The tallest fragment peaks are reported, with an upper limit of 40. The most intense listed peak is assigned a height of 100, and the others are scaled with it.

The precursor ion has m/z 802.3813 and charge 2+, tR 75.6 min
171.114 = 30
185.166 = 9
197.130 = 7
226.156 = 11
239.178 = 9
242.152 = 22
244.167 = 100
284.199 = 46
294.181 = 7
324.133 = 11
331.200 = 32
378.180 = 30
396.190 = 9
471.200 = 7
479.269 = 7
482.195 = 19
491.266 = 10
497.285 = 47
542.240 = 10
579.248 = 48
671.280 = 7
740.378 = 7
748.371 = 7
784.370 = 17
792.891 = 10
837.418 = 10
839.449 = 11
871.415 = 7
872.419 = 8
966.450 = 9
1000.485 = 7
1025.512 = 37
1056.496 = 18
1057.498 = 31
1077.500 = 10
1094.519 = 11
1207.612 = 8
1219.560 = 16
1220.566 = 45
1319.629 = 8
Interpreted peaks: 244.167 = y(2); 579.248 = y(5); 284.199 = int. AVL; 1025.512 = b(10); 331.200 = y(3); 242.152 = b(3); 482.195 = y(4); 324.133 = int. HAD; 226.156 = y(2)-H2O; 839.449 = b(8); 471.200 = int. FHAD
Putative peptide: AAVLEAFHADPC[Trioxidation]SPK
Match confidence: low
Precursor neutral mass: 1602.748 Da

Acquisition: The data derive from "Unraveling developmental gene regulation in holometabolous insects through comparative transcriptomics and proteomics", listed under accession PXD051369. The sample comes from Bombyx mori. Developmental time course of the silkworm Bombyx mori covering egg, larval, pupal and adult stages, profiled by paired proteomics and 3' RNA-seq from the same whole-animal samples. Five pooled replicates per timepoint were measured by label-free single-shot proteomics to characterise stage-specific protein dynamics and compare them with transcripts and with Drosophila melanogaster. Conditions of this sample: material: whole animal; time: egg, freshly laid (white); stage: egg. Proteins were digested with trypsin. Instrument: Orbitrap Exploris 480 (fragmentation by HCD).